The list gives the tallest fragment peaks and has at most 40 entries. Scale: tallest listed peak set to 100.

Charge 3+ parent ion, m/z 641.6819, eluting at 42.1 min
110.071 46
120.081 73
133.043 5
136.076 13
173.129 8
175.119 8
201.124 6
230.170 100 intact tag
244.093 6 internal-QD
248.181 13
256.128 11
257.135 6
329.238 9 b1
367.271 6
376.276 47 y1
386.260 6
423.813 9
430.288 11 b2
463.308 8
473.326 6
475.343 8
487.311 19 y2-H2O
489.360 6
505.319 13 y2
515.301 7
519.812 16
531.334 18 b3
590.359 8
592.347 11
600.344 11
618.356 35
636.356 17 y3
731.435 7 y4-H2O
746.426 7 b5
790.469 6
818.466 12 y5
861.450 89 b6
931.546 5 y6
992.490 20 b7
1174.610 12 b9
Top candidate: [+229.1629]-VTTSQDMLS[-18.0106]IMEK[+229.1629], likely
Measured neutral mass: 1922.024 Da

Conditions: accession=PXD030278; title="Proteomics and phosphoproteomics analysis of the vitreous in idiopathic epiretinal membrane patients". Sample species: Homo sapiens. Sample details: material: vitreous humor. Protein cleavage by trypsin. Mass spectrometer: Orbitrap Exploris 480. Fragmentation method: HCD.